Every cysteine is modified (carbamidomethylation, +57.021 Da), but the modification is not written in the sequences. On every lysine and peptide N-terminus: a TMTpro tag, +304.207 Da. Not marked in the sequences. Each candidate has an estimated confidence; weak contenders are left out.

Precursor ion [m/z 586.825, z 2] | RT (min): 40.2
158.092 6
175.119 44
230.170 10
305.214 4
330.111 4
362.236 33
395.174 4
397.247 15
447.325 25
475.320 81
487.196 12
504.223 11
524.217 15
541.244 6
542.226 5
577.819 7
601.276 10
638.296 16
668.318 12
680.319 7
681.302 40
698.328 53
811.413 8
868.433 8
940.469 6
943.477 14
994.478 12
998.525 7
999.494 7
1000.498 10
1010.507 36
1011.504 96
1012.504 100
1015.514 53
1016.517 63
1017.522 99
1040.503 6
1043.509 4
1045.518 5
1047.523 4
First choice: GLPPS(-h2o)MER
Confidence: 85%
Competing matches: none close
Modified residues: dehydration on S5 | Chemical formula: C45[13C]7H86N12[15N]2O14S | Matched intensity: 39% | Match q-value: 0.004 | Protein match: RNA-binding motif protein, X chromosome (RBMX, P38159) | Order not fixed by the main ion series: S5-E7
Interpreted peaks: 158.092 y1-NH3; 175.119 y1; 305.214 intact tag; 330.111 internal S(-h2o)ME; 362.236 b1; 395.174 internal PPS(-h2o)M; 447.325 a2; 475.320 b2; 487.196 y4-NH3; 504.223 y4; 524.217 internal PPS(-h2o)ME; 577.819 p-H2O²⁺; 601.276 y5; 680.319 y6-H2O; 681.302 y6-NH3; 698.328 y6; 811.413 y7; 998.525 b7

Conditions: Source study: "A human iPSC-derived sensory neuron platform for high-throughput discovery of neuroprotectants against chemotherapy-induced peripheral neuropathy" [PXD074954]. This one is from Homo sapiens. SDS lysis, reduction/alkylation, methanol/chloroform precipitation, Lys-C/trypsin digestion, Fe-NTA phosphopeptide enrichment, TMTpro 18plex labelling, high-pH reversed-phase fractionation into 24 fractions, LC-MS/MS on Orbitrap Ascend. Sample conditions: run type: fraction series; extract: Fe-NTA phosphopeptide enrichment; fraction: 11. Digestion protease: trypsin. Acquisition details: instrument Orbitrap Ascend, fragmentation HCD.